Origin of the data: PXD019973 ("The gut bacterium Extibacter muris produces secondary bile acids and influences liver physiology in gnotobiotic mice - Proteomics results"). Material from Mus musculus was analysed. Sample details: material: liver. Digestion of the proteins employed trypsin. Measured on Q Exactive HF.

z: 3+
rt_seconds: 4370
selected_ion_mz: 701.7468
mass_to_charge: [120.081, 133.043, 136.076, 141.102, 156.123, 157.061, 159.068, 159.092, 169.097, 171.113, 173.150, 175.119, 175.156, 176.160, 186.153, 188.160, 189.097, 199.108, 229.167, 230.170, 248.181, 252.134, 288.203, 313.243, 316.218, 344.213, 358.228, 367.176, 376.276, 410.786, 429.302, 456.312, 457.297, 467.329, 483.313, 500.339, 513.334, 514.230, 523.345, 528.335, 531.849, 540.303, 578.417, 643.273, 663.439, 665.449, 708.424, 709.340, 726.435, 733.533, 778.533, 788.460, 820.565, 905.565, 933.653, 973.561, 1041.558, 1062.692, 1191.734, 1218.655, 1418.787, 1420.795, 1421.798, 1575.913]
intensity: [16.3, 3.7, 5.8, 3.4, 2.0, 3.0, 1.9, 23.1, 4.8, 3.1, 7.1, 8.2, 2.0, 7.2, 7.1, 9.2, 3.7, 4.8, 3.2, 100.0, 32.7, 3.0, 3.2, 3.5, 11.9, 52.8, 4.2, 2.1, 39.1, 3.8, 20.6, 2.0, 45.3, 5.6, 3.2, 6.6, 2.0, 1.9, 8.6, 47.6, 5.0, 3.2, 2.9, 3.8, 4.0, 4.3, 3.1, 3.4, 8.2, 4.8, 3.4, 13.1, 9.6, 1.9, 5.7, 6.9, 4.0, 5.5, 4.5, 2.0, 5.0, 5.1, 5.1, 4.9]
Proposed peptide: (+229.16)-NLAPTWEELSK(+229.16)K(+229.16) (confidence 90%)
Elemental formula: C88[13C]12H162N19[15N]3O26; Monoisotopic mass: 2102.2344 Da; Precursor mass error: -7.5 ppm; Share of listed intensity explained: 70%; Cleavages seen: 10 of 11; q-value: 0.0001; Protein's organism: Mus musculus; Precursor neutral mass: 2102.219 Da; Order not fixed by the main ion series: P4-T5
Fragment annotation:
ion	m/z
internal AP-CO	141.102
immonium W	159.092
internal AP	169.097
internal PT-CO	171.113
internal PT	199.108
tag ion	230.170
a1	316.218
b1	344.213
y1	376.276
y3 2+	410.786
a2	429.302
b2	457.297
y4 2+	467.329
a3	500.339
internal PTWE	514.230
b3	528.335
y5 2+	531.849
internal PTWEE	643.273
b5-H2O	708.424
b5	726.435
y2	733.533
y9 2+	788.460
y3	820.565
y4	933.653
b7	1041.558
y5	1062.692
y6	1191.734
y9	1575.913